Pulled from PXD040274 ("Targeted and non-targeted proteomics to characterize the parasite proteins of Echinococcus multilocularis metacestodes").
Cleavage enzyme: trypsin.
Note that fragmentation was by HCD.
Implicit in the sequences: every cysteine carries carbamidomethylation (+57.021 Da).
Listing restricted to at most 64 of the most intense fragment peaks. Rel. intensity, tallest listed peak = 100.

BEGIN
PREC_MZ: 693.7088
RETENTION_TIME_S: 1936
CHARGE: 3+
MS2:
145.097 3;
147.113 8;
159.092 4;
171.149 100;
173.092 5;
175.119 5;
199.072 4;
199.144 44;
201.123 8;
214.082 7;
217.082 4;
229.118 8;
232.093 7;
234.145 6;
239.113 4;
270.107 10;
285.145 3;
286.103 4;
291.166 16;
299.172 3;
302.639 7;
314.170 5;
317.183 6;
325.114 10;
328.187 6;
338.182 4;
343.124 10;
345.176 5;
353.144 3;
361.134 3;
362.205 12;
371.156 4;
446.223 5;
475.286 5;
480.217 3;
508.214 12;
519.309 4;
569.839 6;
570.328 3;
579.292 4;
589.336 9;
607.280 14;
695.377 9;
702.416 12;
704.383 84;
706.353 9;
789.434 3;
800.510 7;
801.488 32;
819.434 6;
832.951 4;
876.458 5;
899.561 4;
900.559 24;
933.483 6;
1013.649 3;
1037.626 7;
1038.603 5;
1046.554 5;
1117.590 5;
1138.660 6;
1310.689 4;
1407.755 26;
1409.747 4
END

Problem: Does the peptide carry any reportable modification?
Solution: No modification to report.

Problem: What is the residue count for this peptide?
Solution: 21 residues long.

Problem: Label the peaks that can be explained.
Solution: y1 = 147.113; a2 = 171.149; y4-NH3++ = 173.092; ES-H2O internal = 199.072; b2 = 199.144; VE-CO internal = 201.123; SSG-H2O internal = 214.082; ES internal = 217.082; VE internal = 229.118; SSG internal = 232.093; y2 = 234.145; TH internal = 239.113; PGD internal = 270.107; y3 = 291.166; NLA internal = 299.172; b3 = 328.187; THV internal = 338.182; y4-NH3 = 345.176; ESSG internal = 361.134; y4 = 362.205; PGDT internal = 371.156; y5 = 475.286; PGDTH internal = 508.214; y10++ = 519.309; y11++ = 569.839; y6 = 589.336; PGDTHV internal = 607.280; y14-H2O++ = 695.377; y7 = 702.416; y14++ = 704.383; y16++ = 789.434; y8 = 801.488; y17++ = 832.951; y18++ = 876.458; y9 = 900.559; y10 = 1037.626; y11 = 1138.660; y13 = 1310.689; y14 = 1407.755

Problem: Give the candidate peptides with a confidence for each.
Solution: VVESSGLPGDTHVVINLAGSK
Conf.: near certain, 99%

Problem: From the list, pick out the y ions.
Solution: y1, y2, y3, y4, y5, y6, y7, y8, y9, y10, y11, y13, y14, y16, y17 and y18.